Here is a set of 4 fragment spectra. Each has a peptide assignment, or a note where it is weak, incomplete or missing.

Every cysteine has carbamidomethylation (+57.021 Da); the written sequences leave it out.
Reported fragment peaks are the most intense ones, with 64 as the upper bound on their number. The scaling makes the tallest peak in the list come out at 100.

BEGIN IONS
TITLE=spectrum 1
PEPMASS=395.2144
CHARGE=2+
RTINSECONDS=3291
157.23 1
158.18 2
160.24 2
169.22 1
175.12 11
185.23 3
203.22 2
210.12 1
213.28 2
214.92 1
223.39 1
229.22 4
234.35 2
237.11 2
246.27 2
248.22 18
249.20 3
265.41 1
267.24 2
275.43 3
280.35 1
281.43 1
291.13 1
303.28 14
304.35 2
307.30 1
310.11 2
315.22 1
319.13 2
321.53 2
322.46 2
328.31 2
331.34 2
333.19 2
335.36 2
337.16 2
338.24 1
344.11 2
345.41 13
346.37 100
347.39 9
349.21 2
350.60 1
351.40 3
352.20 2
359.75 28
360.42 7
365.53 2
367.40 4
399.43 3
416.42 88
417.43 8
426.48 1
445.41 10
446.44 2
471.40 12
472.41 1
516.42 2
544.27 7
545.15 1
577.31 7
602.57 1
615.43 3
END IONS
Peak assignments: 175.12 -> y1, 445.41 -> y4, 303.28 -> y5²⁺, 359.75 -> y6²⁺, 185.23 -> b2, 345.41 -> b3, 416.42 -> b4, 544.27 -> b5, 615.43 -> b6, 229.22 -> y2-NH3, 417.43 -> b4 13C, 446.44 -> y4 13C, 545.15 -> b5 13C
Proposed peptide: ALCAKAR, probability 98%

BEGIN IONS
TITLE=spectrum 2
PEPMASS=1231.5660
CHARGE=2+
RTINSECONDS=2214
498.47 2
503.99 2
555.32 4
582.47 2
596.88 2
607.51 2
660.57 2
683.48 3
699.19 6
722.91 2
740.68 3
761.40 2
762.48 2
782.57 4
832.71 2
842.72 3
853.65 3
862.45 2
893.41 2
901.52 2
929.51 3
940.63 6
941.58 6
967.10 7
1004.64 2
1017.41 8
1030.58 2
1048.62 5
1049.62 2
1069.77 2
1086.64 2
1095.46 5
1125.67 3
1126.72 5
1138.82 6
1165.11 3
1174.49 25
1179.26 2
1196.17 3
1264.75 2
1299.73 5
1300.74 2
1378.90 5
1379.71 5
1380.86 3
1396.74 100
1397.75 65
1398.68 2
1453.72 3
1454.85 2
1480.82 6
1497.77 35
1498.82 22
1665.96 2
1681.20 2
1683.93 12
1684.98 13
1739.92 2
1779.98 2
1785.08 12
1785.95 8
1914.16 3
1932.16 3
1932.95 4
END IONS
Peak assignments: 498.47 -> y4, 555.32 -> y5, 683.48 -> y6, 782.57 -> y7, 853.65 -> y8, 940.63 -> y9, 1125.67 -> y11, 1299.73 -> y13, 1396.74 -> y14, 699.19 -> y14²⁺, 1497.77 -> y15, 1683.93 -> y16, 842.72 -> y16²⁺, 1785.08 -> y17, 1932.16 -> y18, 1017.41 -> y19²⁺, 1138.82 -> y22²⁺, 1174.49 -> y23²⁺, 1779.98 -> b18, 1378.90 -> y14-H2O, 1480.82 -> y15-NH3, 1914.16 -> y18-H2O, 761.40 -> b8-H2O, 1048.62 -> b10-H2O, 1049.62 -> b10-H2O 13C, 1300.74 -> y13 13C, 1397.75 -> y14 13C, 1498.82 -> y15 13C, 1684.98 -> y16 13C, 1785.95 -> y17 13C
Proposed peptide: DASGVTFTWTPSSGKSAVQGPPER, probability 99%

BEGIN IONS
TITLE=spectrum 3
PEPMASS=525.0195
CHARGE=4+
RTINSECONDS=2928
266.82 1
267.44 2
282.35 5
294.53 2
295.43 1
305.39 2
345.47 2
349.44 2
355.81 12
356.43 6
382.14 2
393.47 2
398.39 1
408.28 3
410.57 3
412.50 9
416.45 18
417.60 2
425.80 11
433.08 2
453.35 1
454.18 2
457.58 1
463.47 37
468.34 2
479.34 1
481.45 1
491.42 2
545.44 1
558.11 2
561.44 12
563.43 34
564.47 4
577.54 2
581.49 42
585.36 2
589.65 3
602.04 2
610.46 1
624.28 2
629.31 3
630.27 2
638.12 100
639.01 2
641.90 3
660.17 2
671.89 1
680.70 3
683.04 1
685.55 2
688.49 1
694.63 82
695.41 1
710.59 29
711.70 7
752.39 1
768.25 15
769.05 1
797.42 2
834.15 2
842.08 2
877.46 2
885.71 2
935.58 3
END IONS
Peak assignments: 710.59 -> y6, 355.81 -> y6²⁺, 412.50 -> y7²⁺, 935.58 -> b9, 468.34 -> b9²⁺, 581.49 -> b11²⁺, 694.63 -> b13²⁺, 638.12 -> b12²⁺ or y17³⁺, 711.70 -> y6 13C
Proposed peptide: ANFTSVVDTPEIIHAQQVK, probability 90%

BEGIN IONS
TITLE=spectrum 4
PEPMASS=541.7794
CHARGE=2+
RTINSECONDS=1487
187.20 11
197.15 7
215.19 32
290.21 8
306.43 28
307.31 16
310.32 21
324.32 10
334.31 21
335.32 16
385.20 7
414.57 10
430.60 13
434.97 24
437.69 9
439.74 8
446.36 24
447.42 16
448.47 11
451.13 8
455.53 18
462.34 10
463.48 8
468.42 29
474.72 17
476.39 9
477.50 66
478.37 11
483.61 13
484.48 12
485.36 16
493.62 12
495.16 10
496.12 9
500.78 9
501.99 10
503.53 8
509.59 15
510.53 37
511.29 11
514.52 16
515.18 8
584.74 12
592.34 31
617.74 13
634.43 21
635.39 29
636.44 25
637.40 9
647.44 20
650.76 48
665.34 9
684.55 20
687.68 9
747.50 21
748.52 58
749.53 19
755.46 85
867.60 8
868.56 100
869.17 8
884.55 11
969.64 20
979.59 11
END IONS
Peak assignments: no ion series assigned
Proposed peptide: no peptide assigned

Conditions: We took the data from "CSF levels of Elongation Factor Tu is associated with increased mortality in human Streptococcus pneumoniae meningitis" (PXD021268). Species sampled: Homo sapiens. Protease: trypsin. The peptide ions were fragmented by CID; the mass spectrometer was LTQ Orbitrap. The fragment scans are low resolution (about ±0.5 m/z).